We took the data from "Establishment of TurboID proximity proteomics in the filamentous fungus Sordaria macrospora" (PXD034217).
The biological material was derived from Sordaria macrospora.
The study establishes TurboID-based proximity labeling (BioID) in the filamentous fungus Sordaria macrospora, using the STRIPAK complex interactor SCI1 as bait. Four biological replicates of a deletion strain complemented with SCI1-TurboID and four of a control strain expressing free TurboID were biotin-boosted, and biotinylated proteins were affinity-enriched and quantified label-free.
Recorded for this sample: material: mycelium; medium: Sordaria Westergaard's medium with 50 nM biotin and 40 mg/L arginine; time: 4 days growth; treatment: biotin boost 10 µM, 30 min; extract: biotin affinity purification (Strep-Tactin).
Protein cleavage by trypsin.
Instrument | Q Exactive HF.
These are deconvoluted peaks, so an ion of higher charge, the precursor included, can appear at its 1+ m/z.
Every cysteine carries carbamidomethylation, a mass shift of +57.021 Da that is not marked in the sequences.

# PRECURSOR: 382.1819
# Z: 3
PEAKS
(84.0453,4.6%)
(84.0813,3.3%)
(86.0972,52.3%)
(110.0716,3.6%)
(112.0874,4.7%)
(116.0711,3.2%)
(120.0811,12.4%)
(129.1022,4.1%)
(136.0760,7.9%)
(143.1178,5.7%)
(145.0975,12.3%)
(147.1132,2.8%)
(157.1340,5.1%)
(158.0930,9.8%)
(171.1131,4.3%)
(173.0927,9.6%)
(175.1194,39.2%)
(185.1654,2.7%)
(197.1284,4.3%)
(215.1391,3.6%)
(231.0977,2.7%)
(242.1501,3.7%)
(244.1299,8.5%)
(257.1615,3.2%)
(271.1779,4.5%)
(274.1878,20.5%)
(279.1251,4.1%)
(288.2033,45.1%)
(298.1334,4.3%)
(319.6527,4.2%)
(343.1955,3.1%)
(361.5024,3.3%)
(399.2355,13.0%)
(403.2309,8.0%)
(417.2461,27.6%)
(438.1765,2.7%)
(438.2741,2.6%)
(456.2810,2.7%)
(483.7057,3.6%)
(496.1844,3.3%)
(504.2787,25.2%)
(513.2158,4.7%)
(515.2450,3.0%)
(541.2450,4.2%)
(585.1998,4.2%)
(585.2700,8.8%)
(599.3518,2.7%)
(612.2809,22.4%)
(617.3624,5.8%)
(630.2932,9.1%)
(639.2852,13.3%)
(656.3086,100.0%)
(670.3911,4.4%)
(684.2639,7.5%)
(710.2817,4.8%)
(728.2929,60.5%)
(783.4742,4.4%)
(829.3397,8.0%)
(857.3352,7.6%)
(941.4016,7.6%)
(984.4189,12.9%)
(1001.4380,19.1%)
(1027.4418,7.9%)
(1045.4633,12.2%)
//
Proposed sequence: VNFTIDEIR plus a calcium ion in place of two protons (+37.947 Da), site not determined (confidence 90%)
Protein match: Elongation factor 2 (SMACR_00852, A0A8S9A7J5)
Organism: Sordaria macrospora
Precursor neutral mass: 1143.524 Da
Fragment matches: y1 175.12, y2 288.20, y3 417.25, y8 1045.46, b6 728.29, b7 857.34, y1-NH3 158.09, y2-NH3 271.18, y3-H2O 399.24, b6-H2O 710.28, a7 829.34, internal TI-H2O 197.13, internal TI 215.14, imm(E-H2O) 84.05, imm(L/I) 86.10, imm(R-NH3) 112.09, imm(F) 120.08